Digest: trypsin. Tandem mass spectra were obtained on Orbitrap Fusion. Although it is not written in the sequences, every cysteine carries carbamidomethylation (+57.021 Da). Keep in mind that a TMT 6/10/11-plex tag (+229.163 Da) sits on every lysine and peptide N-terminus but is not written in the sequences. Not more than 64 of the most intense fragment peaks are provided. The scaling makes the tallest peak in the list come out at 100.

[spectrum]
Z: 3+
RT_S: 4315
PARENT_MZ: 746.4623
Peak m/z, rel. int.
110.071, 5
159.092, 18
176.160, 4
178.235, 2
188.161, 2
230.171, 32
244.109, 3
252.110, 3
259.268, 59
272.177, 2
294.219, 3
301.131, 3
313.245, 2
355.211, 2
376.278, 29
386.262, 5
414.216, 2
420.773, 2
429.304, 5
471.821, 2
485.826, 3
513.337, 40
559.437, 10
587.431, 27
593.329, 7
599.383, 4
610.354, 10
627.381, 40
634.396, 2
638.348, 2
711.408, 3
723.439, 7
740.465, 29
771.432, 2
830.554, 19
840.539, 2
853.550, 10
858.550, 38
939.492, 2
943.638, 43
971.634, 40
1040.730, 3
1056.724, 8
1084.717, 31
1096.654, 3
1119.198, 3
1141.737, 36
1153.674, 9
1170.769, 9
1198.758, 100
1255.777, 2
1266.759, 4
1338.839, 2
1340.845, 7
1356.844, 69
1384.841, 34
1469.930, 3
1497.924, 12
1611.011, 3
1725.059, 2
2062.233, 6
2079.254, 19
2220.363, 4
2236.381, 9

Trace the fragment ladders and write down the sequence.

Precursor record: m/z 746.4623 | charge 3+ | neutral mass 2236.365 Da.

y ions in order from the C-terminus, measured from water plus a proton (19.018):
y1 376.278: +357.260 = K(+229.16)
y2 513.337: +137.059 = H
y3 627.381: +114.044 = N
y4 740.465: +113.084 = L/I
y5 853.550: +113.085 = L/I
y7 1096.654: +243.104 = a gap that fits D + Q, or E + N, or G + W (order open)
y8 1153.674: +57.020 = G
y9 1266.759: +113.085 = L/I
Interval from the last y ion to the full peptide (MH+): 970.61 = residues left unassigned

b ladder (N-terminus first), start = proton (1.007):
b1 587.431: +586.424 = K(+229.16) with the terminal +229.16
b? 858.550: +271.119 = a gap that fits D + R (order open)
b? 971.634: +113.084 = L/I
b? 1084.717: +113.083 = L/I
b? 1141.737: +57.020 = G
b? 1198.758: +57.021 = G
b? 1384.841: +186.083 = W
b? 1497.924: +113.083 = L/I
b? 1611.011: +113.087 = L/I
b? 1725.059: +114.048 = N
Last b ion to whole peptide (MH+, less water): 494.30 = a gap that fits H + K(+229.16) (order open)

These singly charged ions give only part of the sequence: K(271.119 Da)LLGGWLLNHK. L is written for L/I.

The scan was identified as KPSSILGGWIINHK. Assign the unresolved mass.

271.119: PSS, 271.117 by calculation
Calculated mass 2236.366 Da; observed 2236.365 Da.

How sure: 99%
Annotation: y1 at 376.278 | y2 at 513.337 | y3 at 627.381 | y4 at 740.465 | y5 at 853.550 | y7 at 1096.654 | y8 at 1153.674 | y9 at 1266.759 | b1 at 587.431 | b1(2+) at 294.219 | b3(2+) at 386.262 | b4 at 858.550 | b5 at 971.634 | b6 at 1084.717 | b7 at 1141.737 | b8 at 1198.758 | b9 at 1384.841 | b10 at 1497.924 | b11 at 1611.011 | b12 at 1725.059 | y3-NH3 at 610.354 | y4-NH3 at 723.439 | b4-H2O at 840.539 | b4-H2O(2+) at 420.773 | a1 at 559.437 | a4 at 830.554 | a5 at 943.638 | a6 at 1056.724 | a8 at 1170.769 | a9 at 1356.844 | a10 at 1469.930 | prec(2+) at 1119.198 | GW internal at 244.109 | NH internal at 252.110 | GGW internal at 301.131 | LGGW internal at 414.216 | immonium H at 110.071 | immonium W at 159.092 | intact tag at 230.171